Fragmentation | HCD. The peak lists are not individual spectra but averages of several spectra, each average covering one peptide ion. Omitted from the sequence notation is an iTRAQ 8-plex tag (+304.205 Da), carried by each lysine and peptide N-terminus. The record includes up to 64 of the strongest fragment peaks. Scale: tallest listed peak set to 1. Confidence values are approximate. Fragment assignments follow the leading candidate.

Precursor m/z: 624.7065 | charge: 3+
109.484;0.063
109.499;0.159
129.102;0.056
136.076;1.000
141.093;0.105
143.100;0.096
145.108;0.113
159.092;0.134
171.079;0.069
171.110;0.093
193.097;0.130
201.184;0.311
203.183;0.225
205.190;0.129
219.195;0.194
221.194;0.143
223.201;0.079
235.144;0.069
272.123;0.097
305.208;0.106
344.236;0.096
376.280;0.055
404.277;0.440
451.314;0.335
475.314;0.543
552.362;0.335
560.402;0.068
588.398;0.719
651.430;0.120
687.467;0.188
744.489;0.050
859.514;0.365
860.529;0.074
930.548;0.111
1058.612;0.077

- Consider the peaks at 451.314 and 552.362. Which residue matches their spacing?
  For a gap of 101.048, the match is threonine (T), with residue mass 101.048.

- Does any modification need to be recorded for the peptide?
  Negative.

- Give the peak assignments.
  Y immonium: 136.08
b(3): 588.40
b(2): 475.31
b(1): 404.28
b(6): 859.51
y(1): 451.31
y(2): 552.36
b(4): 687.47
y(3): 651.43
b(7): 930.55
tag ion: 305.21
int. VGD: 272.12
b(9): 1058.61
b(6) 13C: 860.53
a(3): 560.40
a(1): 376.28
b(5): 744.49

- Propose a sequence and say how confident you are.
  VALVGDAAGYVTK, near certain